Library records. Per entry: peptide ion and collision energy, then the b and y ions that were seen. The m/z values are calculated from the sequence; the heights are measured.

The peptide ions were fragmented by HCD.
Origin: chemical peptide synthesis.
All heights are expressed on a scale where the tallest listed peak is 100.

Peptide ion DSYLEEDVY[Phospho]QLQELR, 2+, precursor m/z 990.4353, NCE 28
175.119:26 y1
288.203:29 y2
366.130:71 b3
417.246:36 y3
479.214:32 b4
545.304:46 y4
608.256:16 b5
658.388:28 y5
737.299:12 b6
786.447:32 y6
807.874:3 y12^2
852.326:12 b7
889.406:3 y13^2
951.394:7 b8
1029.476:100 y7
1128.545:40 y8
1194.424:2 b9
1243.572:87 y9
1372.614:55 y10
1435.567:5 b11
1501.657:43 y11
1614.741:12 y12

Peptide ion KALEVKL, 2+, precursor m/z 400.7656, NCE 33
132.102:48 y1
200.139:14 b2
260.197:100 y2
313.223:14 b3
359.265:48 y3
442.266:33 b4
488.308:19 y4
541.334:62 b5
601.392:33 y5
669.429:14 b6
672.429:52 y6

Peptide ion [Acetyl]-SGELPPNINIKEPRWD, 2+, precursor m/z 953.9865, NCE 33
187.071:54 b2
316.114:77 b3
429.198:9 b4
526.251:1 b5
573.278:54 y4
642.838:2 y10^2
691.365:14 y11^2
702.321:8 y5
739.891:100 y12^2
796.433:3 y13^2
830.416:11 y6
850.430:1 b8
943.500:5 y7
1057.542:12 y8
1170.627:5 y9
1284.670:4 y10
1334.695:1 b12
1381.722:18 y11
1478.775:30 y12

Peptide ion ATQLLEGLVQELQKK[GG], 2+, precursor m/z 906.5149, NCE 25
173.092:2 b2
261.156:38 y1
301.151:33 b3
389.251:47 y2
414.235:53 b4
517.309:27 y3
527.319:40 b5
630.393:26 y4
643.359:2 y10^2
656.361:35 b6
699.901:6 y11^2
713.383:20 b7
756.443:12 y12^2
759.436:31 y5
820.473:23 y13^2
826.467:43 b8
870.996:6 y14^2
887.495:64 y6
925.535:38 b9
986.563:67 y7
1053.594:10 b10
1099.647:22 y8
1156.668:100 y9
1182.636:16 b11
1285.711:81 y10
1295.721:16 b12
1398.795:41 y11
1423.779:11 b13
1511.879:11 y12
1551.874:6 b14